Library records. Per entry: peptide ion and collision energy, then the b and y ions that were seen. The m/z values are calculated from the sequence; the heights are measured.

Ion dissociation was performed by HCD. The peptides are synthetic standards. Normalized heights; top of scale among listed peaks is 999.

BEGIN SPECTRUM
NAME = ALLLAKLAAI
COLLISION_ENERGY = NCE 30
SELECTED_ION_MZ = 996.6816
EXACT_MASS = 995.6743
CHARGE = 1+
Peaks
Mz 185.128 Int 190 = b2
Mz 298.213 Int 799 = b3
Mz 411.297 Int 480 = b4
Mz 482.334 Int 559 = b5
Mz 515.355 Int 260 = y5
Mz 586.392 Int 200 = y6
Mz 610.429 Int 140 = b6
Mz 723.513 Int 999 = b7
Mz 794.550 Int 799 = b8
Mz 865.587 Int 390 = b9
END SPECTRUM

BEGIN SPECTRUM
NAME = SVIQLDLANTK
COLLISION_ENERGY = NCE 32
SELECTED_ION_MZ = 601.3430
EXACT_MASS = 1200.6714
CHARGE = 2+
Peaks
Mz 147.113 Int 60 = y1
Mz 187.108 Int 639 = b2
Mz 248.160 Int 90 = y2
Mz 300.192 Int 170 = b3
Mz 362.203 Int 220 = y3
Mz 428.250 Int 70 = b4
Mz 433.241 Int 260 = y4
Mz 451.751 Int 40 = y8 2+
Mz 508.293 Int 70 = y9 2+
Mz 546.325 Int 290 = y5
Mz 656.361 Int 10 = b6
Mz 661.352 Int 549 = y6
Mz 774.436 Int 999 = y7
Mz 902.494 Int 559 = y8
Mz 1015.578 Int 390 = y9
END SPECTRUM

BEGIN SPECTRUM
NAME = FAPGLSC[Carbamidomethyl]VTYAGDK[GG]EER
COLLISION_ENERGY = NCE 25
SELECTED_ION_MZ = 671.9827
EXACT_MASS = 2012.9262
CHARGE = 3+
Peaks
Mz 175.119 Int 22 = y1
Mz 219.113 Int 152 = b2
Mz 304.162 Int 43 = y2
Mz 338.175 Int 43 = y4 2+
Mz 395.688 Int 43 = y5 2+
Mz 424.199 Int 109 = y6 2+
Mz 433.204 Int 43 = y3
Mz 459.717 Int 109 = y7 2+
Mz 541.249 Int 65 = y8 2+
Mz 591.773 Int 43 = y9 2+
Mz 675.342 Int 87 = y4
Mz 721.322 Int 43 = y11 2+
Mz 764.838 Int 109 = y12 2+
Mz 790.369 Int 65 = y5
Mz 847.390 Int 369 = y6
Mz 849.891 Int 109 = y14 2+
Mz 898.418 Int 999 = y15 2+
Mz 918.428 Int 261 = y7
Mz 933.936 Int 22 = y16 2+
Mz 1081.491 Int 130 = y8
Mz 1182.539 Int 130 = y9
END SPECTRUM

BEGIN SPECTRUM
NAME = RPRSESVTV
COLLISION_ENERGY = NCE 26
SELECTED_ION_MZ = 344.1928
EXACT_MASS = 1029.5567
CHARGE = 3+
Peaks
Mz 118.086 Int 549 = y1
Mz 219.134 Int 210 = y2
Mz 313.672 Int 250 = b5 2+
Mz 357.188 Int 999 = b6 2+
Mz 406.722 Int 939 = b7 2+
Mz 457.246 Int 859 = b8 2+
Mz 713.369 Int 60 = b6
Mz 812.437 Int 30 = b7
END SPECTRUM

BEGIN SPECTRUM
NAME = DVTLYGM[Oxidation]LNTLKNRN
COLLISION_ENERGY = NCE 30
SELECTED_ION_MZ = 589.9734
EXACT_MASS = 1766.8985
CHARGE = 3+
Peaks
Mz 215.103 Int 270 = b2
Mz 289.162 Int 20 = y2
Mz 316.150 Int 210 = b3
Mz 403.205 Int 60 = y3
Mz 429.234 Int 40 = b4
Mz 430.241 Int 20 = y7 2+
Mz 486.783 Int 20 = y8 2+
Mz 531.300 Int 70 = y4
Mz 560.301 Int 40 = y9 2+
Mz 588.811 Int 420 = y10 2+
Mz 644.384 Int 40 = y5
Mz 670.343 Int 999 = y11 2+
Mz 726.885 Int 240 = y12 2+
Mz 777.409 Int 450 = y13 2+
Mz 859.474 Int 80 = y7
Mz 972.559 Int 60 = y8
Mz 1176.615 Int 20 = y10
Mz 1339.679 Int 20 = y11
END SPECTRUM

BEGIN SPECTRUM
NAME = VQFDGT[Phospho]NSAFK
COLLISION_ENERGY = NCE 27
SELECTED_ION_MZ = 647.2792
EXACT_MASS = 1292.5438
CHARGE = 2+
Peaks
Mz 147.113 Int 80 = y1
Mz 228.134 Int 799 = b2
Mz 294.181 Int 50 = y2
Mz 375.203 Int 60 = b3
Mz 452.250 Int 40 = y4
Mz 490.230 Int 20 = b4
Mz 533.716 Int 70 = y9 2+
Mz 566.293 Int 90 = y5
Mz 597.745 Int 80 = y10 2+
Mz 804.329 Int 110 = y7
Mz 919.356 Int 240 = y8
Mz 1066.424 Int 999 = y9
END SPECTRUM

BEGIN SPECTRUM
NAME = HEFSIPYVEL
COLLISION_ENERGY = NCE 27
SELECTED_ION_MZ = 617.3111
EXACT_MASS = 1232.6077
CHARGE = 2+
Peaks
Mz 132.102 Int 110 = y1
Mz 261.145 Int 230 = y2
Mz 267.109 Int 90 = b2
Mz 356.177 Int 470 = b6 2+
Mz 414.177 Int 80 = b3
Mz 437.708 Int 150 = b7 2+
Mz 487.243 Int 240 = b8 2+
Mz 501.209 Int 90 = b4
Mz 523.276 Int 10 = y4
Mz 551.764 Int 80 = b9 2+
Mz 614.293 Int 839 = b5
Mz 620.329 Int 320 = y5
Mz 711.346 Int 60 = b6
Mz 874.409 Int 999 = b7
Mz 973.478 Int 589 = b8
Mz 1102.520 Int 210 = b9
END SPECTRUM

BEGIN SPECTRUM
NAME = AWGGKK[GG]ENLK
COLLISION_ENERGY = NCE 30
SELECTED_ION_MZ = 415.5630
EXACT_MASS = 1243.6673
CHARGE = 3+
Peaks
Mz 147.113 Int 330 = y1
Mz 258.124 Int 120 = b2
Mz 260.197 Int 90 = y2
Mz 374.240 Int 90 = y3
Mz 437.261 Int 220 = y6 2+
Mz 465.772 Int 330 = y7 2+
Mz 494.283 Int 999 = y8 2+
Mz 503.282 Int 50 = y4
Mz 587.322 Int 170 = y9 2+
Mz 745.420 Int 130 = y5
Mz 873.515 Int 30 = y6
END SPECTRUM

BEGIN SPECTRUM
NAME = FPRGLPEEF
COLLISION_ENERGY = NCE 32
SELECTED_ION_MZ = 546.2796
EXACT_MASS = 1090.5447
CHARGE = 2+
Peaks
Mz 166.086 Int 709 = y1
Mz 295.129 Int 50 = y2
Mz 334.698 Int 150 = b6 2+
Mz 399.219 Int 100 = b7 2+
Mz 401.230 Int 50 = b3
Mz 458.251 Int 60 = b4
Mz 463.740 Int 90 = b8 2+
Mz 521.224 Int 110 = y4
Mz 571.335 Int 719 = b5
Mz 668.388 Int 50 = b6
Mz 797.430 Int 999 = b7
Mz 847.431 Int 20 = y7
Mz 926.473 Int 569 = b8
Mz 944.484 Int 60 = y8
END SPECTRUM

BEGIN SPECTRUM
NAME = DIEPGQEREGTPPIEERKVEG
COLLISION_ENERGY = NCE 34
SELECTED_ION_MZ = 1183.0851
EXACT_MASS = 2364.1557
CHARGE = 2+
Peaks
Mz 229.118 Int 59 = b2
Mz 588.346 Int 176 = y5
Mz 717.389 Int 294 = y6
Mz 798.921 Int 176 = y14 2+
Mz 967.466 Int 118 = b17 2+
Mz 1004.508 Int 999 = y18 2+
Mz 1125.572 Int 764 = y20 2+
Mz 1145.569 Int 118 = b20 2+
Mz 1153.621 Int 235 = y10
END SPECTRUM

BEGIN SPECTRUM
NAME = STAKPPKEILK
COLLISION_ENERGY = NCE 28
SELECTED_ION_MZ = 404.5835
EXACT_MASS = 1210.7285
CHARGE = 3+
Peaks
Mz 147.113 Int 240 = y1
Mz 189.087 Int 220 = b2
Mz 243.140 Int 20 = b5 2+
Mz 260.197 Int 90 = y2
Mz 364.239 Int 30 = y6 2+
Mz 373.281 Int 50 = y3
Mz 388.219 Int 20 = b4
Mz 412.766 Int 999 = y7 2+
Mz 420.235 Int 20 = b8 2+
Mz 476.813 Int 180 = y8 2+
Mz 485.272 Int 30 = b5
Mz 502.324 Int 140 = y4
Mz 512.332 Int 320 = y9 2+
Mz 562.856 Int 270 = y10 2+
Mz 630.419 Int 50 = y5
Mz 727.471 Int 190 = y6
Mz 824.524 Int 889 = y7
Mz 839.462 Int 20 = b8
END SPECTRUM

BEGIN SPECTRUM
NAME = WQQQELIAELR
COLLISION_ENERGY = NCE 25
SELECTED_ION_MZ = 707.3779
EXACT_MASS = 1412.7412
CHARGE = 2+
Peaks
Mz 175.119 Int 80 = y1
Mz 288.203 Int 220 = y2
Mz 315.145 Int 749 = b2
Mz 417.246 Int 150 = y3
Mz 443.204 Int 170 = b3
Mz 488.283 Int 549 = y4
Mz 550.309 Int 120 = y9 2+
Mz 571.262 Int 70 = b4
Mz 601.367 Int 320 = y5
Mz 614.338 Int 120 = y10 2+
Mz 700.305 Int 70 = b5
Mz 714.451 Int 290 = y6
Mz 813.389 Int 60 = b6
Mz 843.493 Int 270 = y7
Mz 926.473 Int 50 = b7
Mz 971.552 Int 400 = y8
Mz 997.510 Int 20 = b8
Mz 1099.611 Int 999 = y9
Mz 1126.553 Int 20 = b9
Mz 1227.669 Int 50 = y10
Mz 1239.637 Int 10 = b10
END SPECTRUM

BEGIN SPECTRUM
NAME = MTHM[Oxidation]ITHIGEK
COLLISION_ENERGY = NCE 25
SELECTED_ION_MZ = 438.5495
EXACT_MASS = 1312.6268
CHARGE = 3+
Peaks
Mz 147.113 Int 130 = y1
Mz 233.095 Int 190 = b2
Mz 276.155 Int 20 = y2
Mz 292.164 Int 90 = y5 2+
Mz 333.177 Int 180 = y3
Mz 342.687 Int 20 = y6 2+
Mz 366.164 Int 20 = b6 2+
Mz 370.154 Int 60 = b3
Mz 434.694 Int 170 = b7 2+
Mz 446.261 Int 220 = y4
Mz 472.747 Int 200 = y8 2+
Mz 491.236 Int 50 = b8 2+
Mz 517.190 Int 20 = b4
Mz 519.747 Int 30 = b9 2+
Mz 541.277 Int 999 = y9 2+
Mz 583.320 Int 140 = y5
Mz 584.268 Int 160 = b10 2+
Mz 591.800 Int 669 = y10 2+
Mz 630.274 Int 30 = b5
Mz 684.367 Int 90 = y6
Mz 731.321 Int 40 = b6
Mz 797.452 Int 90 = y7
Mz 868.380 Int 20 = b7
Mz 944.487 Int 100 = y8
END SPECTRUM

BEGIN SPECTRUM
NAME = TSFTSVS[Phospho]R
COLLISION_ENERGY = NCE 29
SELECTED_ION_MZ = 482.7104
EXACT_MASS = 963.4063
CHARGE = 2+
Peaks
Mz 175.119 Int 999 = y1
Mz 189.087 Int 230 = b2
Mz 336.155 Int 30 = b3
Mz 432.187 Int 30 = y7 2+
Mz 528.218 Int 80 = y4
Mz 629.265 Int 110 = y5
Mz 776.334 Int 90 = y6
Mz 863.366 Int 30 = y7
END SPECTRUM